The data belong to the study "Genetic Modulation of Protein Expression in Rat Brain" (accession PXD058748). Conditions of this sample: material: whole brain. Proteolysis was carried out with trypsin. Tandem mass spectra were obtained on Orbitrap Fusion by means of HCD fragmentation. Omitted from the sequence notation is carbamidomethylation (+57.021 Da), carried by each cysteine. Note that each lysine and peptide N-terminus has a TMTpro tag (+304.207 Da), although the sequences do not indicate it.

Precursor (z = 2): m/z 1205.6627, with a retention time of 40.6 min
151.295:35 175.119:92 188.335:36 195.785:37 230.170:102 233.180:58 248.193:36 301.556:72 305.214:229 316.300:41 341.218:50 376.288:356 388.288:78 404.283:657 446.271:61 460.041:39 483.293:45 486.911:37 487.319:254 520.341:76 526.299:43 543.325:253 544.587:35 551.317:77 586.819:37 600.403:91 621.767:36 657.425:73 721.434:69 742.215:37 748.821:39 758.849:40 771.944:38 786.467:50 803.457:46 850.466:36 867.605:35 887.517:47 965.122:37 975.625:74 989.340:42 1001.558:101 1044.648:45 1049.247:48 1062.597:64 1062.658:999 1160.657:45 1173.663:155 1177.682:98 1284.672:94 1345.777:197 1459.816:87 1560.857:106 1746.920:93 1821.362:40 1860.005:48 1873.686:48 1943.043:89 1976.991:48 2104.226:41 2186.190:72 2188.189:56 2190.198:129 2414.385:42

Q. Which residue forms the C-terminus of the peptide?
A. Arginine, written R.

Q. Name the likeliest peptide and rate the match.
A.
* VM(ox)LGETNPADSKPGTIR | 99%

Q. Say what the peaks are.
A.
  175.119 y_1+
  305.214 tag ion
  376.288 a_1+
  404.283 b_1+
  446.271 y_4+
  487.319 b_2-CH4SO+
  520.341 int(SK)
  526.299 y_5-NH3+
  543.325 y_5+
  551.317 b_2+
  600.403 b_3-CH4SO+
  657.425 b_4-CH4SO+
  786.467 b_5-CH4SO+
  803.457 int(PADSK)
  850.466 b_5+
  887.517 b_6-CH4SO+
  975.625 y_6+
  1001.558 b_7-CH4SO+
  1044.648 y_7-H2O+
  1062.658 y_7+
  1160.657 y_8-NH3+
  1173.663 precursor-CH4SO++
  1177.682 y_8+
  1284.672 b_10-CH4SO+
  1345.777 y_10+
  1459.816 y_11+
  1560.857 y_12+
  1746.920 y_14+
  1860.005 y_15+
  1943.043 y_16-CH4SO+

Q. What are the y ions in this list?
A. y1, y4, y5, y6, y7, y8, y10, y11, y12, y14 and y15.

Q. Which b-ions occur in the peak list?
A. b1, b2 and b5.